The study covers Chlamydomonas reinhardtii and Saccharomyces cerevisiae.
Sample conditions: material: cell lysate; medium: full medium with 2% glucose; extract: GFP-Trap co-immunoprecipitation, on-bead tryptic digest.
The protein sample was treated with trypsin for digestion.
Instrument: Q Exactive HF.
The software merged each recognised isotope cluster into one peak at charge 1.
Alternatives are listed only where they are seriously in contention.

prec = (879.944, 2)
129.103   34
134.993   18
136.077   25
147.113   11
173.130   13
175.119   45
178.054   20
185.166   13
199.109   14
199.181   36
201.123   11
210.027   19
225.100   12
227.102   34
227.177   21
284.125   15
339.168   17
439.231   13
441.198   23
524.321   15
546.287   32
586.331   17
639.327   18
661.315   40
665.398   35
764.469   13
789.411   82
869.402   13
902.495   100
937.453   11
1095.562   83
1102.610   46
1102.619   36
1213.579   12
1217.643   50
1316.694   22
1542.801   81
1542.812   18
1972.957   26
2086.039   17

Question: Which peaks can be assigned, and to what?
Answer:
175.119	y1 +R
546.287	y4 +EIE
661.315	y5 +D
789.411	y6 +K
902.495	y7 +I
1102.610	y9 +SI
1217.643	y10 +D
1316.694	y11 +V
1542.801	y13 +PE
173.130	internal-SI-CO
199.109	internal-PE-CO
199.181	internal-II-CO
201.123	internal-SI
227.102	internal-PE
227.177	internal-II
441.198	internal-DPEV

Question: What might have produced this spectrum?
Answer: TDPEVDSIIKDEIER (prob. 99%)

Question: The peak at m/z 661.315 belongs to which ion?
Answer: m/z 661.315 = y5; the last 5 residues (DEIER), charge 1+.

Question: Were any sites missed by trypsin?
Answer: Yes: after K10 (1 in all).